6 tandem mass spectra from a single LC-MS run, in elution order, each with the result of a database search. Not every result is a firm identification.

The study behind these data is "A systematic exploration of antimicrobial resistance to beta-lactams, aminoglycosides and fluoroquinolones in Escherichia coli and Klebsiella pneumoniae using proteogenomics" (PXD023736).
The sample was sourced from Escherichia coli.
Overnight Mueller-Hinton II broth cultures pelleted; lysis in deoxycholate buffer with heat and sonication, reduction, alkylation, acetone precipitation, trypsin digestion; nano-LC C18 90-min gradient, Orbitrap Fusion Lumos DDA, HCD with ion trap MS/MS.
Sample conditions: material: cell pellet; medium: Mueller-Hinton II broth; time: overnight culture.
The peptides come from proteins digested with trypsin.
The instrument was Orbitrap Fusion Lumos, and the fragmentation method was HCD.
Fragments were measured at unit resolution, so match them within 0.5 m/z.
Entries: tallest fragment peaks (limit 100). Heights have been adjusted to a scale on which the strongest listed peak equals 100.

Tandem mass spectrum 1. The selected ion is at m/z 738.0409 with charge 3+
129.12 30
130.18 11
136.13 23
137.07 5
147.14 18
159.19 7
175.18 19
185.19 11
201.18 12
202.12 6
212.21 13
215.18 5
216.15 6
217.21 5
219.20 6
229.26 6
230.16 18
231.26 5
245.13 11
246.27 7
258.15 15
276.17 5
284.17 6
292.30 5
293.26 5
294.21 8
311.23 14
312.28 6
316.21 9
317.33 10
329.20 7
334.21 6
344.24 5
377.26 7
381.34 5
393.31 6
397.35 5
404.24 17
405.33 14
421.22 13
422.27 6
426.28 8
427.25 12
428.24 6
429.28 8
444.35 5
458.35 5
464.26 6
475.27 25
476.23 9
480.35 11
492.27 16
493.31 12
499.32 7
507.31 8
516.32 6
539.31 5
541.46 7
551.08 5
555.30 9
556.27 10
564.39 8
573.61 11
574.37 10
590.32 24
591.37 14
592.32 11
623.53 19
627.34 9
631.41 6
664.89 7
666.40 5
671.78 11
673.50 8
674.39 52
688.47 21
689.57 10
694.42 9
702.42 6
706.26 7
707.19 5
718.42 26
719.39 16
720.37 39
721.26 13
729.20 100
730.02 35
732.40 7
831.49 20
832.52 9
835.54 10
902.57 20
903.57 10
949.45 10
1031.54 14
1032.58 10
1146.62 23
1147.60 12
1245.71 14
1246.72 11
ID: IYQRPFGGQSKNFGGEQAAR as its M+1 isotope
How sure: 95%
Peak annotations:
y9^2	475.27
immonium Y	136.13
y7	688.47
y1	175.18
y4-H2O	427.25
y9	949.45
y8	835.54
y3	317.33
y5-H2O	556.27
y7 M+1	689.57
y6^2	316.21
y3^2	159.19
a3	377.26
y6	631.41
y10^2	539.31

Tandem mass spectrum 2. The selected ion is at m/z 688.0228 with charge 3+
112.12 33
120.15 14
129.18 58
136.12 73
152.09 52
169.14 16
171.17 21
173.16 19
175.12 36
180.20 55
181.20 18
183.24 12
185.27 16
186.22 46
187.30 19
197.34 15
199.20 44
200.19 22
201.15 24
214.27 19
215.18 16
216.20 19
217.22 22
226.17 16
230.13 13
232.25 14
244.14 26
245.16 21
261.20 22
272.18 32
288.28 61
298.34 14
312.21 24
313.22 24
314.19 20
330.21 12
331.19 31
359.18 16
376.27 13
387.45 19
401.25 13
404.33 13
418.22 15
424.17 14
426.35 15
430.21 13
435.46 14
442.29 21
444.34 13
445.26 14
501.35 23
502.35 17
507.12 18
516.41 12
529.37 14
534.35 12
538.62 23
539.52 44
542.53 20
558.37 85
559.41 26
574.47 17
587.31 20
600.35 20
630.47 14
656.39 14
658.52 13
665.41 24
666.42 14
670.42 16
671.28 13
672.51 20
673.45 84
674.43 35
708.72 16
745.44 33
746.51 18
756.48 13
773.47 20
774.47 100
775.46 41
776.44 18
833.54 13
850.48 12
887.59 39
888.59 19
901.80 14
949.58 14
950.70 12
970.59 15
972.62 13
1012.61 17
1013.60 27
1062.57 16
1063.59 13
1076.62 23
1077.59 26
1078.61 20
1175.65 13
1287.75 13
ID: LM(+15.99)DSIAKGDEVLTN(+0.98)GGLVGR
How sure: 98%
Peak annotations:
y8	774.47
y6	558.37
y7	673.45
y9	887.59
y1	175.12
y7 M+1	674.43
y3	331.19
y6 M+1	559.41
y3-H2O	313.22
b10	1076.62
y5	501.35
b2	261.20
y9 M+1	888.59
y14^2	708.72
y4-H2O	426.35
y2	232.25
y7-NH3	656.39
b4-H2O	445.26
y18^2	901.80
y4	444.34
b11	1175.65
y13	1287.75
b3	376.27
y8-H2O	756.48

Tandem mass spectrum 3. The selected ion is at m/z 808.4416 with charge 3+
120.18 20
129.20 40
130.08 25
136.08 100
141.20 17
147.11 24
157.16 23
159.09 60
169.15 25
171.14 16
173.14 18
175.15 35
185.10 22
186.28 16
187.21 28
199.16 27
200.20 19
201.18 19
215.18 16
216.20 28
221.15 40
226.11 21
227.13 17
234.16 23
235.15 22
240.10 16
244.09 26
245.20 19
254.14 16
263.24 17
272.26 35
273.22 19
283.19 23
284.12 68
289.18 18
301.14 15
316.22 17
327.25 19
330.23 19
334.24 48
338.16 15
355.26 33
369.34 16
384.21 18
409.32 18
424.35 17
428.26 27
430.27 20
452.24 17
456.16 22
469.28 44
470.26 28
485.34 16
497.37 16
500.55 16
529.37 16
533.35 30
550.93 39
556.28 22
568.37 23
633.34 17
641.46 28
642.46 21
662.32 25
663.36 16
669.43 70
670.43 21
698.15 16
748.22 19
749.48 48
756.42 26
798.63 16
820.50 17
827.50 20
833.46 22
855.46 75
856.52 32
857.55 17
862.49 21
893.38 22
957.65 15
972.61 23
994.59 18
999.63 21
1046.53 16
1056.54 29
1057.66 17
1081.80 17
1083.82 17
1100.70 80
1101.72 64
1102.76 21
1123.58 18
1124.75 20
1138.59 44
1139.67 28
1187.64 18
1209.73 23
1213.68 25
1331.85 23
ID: RAEQAIWPADALPGIRPQFASK as its M+1 isotope
How sure: 99%
Peak annotations:
y10	1100.70
b7	855.46
b6	669.43
y10 M+1	1101.72
immonium W	159.09
b10 or b21^2	1138.59
a1	129.20
y10^2	550.93
b7 M+1	856.52
y2-H2O	216.20
b7^2	428.26
y11	1213.68
y1	147.11
y2	234.16
b11	1209.73
y7	833.46
b5	556.28
b6 M+1	670.43
immonium F	120.18
y4	452.24
b4	485.34

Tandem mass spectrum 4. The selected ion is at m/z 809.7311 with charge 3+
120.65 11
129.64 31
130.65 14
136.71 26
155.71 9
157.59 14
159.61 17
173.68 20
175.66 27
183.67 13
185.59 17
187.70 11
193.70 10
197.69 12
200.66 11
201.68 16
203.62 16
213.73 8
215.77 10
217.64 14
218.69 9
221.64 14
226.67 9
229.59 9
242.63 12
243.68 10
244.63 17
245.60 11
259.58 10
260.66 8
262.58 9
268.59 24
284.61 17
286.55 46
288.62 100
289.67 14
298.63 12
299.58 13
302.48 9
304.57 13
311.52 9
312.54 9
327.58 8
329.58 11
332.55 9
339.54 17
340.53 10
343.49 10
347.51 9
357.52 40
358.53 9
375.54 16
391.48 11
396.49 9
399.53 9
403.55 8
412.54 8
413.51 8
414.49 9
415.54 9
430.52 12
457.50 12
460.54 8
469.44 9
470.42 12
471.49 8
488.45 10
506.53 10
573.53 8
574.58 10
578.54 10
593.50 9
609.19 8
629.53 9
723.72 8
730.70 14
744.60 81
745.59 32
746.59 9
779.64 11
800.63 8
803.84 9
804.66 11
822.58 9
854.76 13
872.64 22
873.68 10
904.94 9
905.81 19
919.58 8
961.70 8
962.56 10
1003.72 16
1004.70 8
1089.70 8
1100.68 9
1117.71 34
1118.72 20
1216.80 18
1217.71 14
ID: N(+0.98)STAMLTTFNEVNMKPIMDLR
How sure: 85%
Peak annotations:
y6	744.60
y9	1117.71
y6 M+1	745.59
y7	872.64
y9 M+1	1118.72
y10	1216.80
y8	1003.72
y10 M+1	1217.71
y12^2	730.70
y14^2	854.76
y7 M+1	873.68
y9-NH3	1100.68
y5-H2O	629.53
y10^2	609.19
y8 M+1	1004.70
y16^2	961.70

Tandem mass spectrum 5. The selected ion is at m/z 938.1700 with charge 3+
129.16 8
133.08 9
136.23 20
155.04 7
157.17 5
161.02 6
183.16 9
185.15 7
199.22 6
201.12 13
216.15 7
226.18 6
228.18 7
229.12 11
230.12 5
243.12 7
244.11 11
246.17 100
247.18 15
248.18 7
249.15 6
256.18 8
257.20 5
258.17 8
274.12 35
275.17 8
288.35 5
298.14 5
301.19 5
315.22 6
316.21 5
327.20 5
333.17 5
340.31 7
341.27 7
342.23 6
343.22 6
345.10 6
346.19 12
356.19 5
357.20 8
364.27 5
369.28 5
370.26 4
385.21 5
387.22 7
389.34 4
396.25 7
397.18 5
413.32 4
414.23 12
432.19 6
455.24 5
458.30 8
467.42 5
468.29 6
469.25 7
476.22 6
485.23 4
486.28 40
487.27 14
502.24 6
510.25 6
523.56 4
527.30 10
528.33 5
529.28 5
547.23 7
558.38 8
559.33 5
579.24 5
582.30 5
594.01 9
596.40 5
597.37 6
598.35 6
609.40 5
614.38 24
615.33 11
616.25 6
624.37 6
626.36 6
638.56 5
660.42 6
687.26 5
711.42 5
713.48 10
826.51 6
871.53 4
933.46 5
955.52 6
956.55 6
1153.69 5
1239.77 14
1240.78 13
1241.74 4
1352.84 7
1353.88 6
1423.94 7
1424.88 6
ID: C(+57.02)IIDSSGEALSAALAIGNIELVKPNQK as its M+1 isotope
How sure: 95%
Peak annotations:
a2	246.17
y4	486.28
b2	274.12
y5	614.38
y4 M+1	487.27
y11	1239.77
y11 M+1	1240.78
y7^2	414.23
y4^2	244.11
y5 M+1	615.33
y6	713.48
a1	133.08
y2	275.17
y1-H2O	129.16
y2-NH3	258.17
y12	1352.84
y13	1423.94
b3	387.22
y8	955.52
y13 M+1	1424.88
b4	502.24
y12 M+1	1353.88
y5-NH3	597.37
y7	826.51
y4-H2O	468.29
y5-H2O	596.40
b9	933.46
y3	389.34

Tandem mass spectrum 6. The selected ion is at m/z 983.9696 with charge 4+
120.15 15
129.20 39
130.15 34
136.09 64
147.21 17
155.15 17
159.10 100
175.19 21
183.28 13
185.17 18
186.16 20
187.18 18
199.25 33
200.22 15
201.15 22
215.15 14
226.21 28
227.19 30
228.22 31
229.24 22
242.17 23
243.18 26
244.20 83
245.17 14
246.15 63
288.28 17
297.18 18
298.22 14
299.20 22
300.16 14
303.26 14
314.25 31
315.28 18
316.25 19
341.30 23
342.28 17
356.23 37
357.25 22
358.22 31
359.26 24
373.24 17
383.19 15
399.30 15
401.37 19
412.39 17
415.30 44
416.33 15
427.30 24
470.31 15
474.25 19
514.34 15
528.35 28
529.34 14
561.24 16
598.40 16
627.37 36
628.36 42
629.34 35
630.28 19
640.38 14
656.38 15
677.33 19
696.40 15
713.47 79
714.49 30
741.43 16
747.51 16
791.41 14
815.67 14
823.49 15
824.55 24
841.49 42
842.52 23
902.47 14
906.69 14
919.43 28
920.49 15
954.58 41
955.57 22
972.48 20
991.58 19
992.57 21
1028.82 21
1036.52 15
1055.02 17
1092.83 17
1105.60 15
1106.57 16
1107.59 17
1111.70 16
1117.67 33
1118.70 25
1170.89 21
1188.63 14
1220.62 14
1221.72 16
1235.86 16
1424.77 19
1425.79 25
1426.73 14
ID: MNIDTDTQWATWEGVLN(+0.98)YYKANEAYLQGQLGNPK
How sure: 60%
Lower-ranked matches: MNIDTDTQWATWEGVLNYYKAN(+0.98)EAYLQGQLGNPK, 25%; MNIDTDTQWATWEGVLNYYKANEAYLQGQLGNPK as its M+1 isotope, 5%
Either deamidation, or the instrument picked a heavier isotope.
Peak annotations for the first candidate:
immonium W	159.10
y2	244.20
y7	713.47
immonium Y	136.09
b2	246.15
y4	415.30
y8	841.49
y9	954.58
y1-H2O	129.20
y10	1117.67
y3	358.22
y7 M+1	714.49
y2-NH3	227.19
y5	528.35
b8	919.43
y2-H2O	226.21
y10 M+1	1118.70
y8 M+1	842.52
b3-H2O or y3-NH3	341.30
y9 M+1	955.57
b4	474.25
y1	147.21
y22^2	1235.86
y6	656.38
y7-NH3	696.40
y18^2	1036.52
b9	1105.60
y8-H2O	823.49
y4 M+1	416.33
b8 M+1	920.49
b7	791.41
y11	1188.63